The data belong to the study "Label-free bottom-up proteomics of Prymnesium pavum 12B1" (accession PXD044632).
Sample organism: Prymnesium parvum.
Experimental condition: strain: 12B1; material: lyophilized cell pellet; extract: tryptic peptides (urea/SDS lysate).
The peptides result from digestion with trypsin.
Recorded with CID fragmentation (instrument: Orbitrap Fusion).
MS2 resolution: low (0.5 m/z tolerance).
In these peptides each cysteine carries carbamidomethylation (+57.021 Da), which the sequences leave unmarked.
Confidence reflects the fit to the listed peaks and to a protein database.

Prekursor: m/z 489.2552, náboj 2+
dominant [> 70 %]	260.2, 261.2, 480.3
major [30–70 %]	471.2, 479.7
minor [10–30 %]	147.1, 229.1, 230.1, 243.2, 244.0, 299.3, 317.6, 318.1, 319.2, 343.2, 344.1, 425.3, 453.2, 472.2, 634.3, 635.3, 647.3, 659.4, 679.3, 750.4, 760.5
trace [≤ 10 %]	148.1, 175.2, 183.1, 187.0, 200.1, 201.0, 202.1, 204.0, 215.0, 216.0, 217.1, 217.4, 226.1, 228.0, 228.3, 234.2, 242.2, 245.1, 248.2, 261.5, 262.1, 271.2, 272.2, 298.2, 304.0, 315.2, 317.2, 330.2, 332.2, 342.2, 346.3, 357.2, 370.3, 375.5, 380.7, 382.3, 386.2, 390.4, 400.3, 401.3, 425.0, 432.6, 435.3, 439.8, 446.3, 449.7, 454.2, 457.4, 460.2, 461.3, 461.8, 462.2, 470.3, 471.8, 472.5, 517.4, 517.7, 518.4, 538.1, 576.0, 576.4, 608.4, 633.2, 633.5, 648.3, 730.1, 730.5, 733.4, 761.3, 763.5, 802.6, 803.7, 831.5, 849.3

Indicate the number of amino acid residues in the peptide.
11 amino acid residues.

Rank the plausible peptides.
AGVAAM[+15.9949]AAATK
Est. probability: 99%
Lower-ranked matches: none found

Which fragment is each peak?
{"147.1": "y1", "200.1": "a3", "248.2": "y2", "271.2": "a4", "299.3": "b4", "319.2": "y3", "370.3": "b5", "390.4": "y4", "425.3": "y9++", "461.3": "y5", "480.3": "parent-H2O++", "517.4": "b6", "608.4": "y6", "659.4": "b8", "679.3": "y7", "730.5": "b9", "733.4": "y8-NH3", "750.4": "y8"}

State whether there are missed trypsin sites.
No missed cleavages.

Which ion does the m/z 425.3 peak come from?
m/z 425.3, ion y9++, the last 9 residues (VAAMAAATK), charge 2+.

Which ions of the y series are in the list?
y1, y2, y3, y4, y5, y6, y7, y8 and y9.

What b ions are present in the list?
b4, b5, b6, b8 and b9.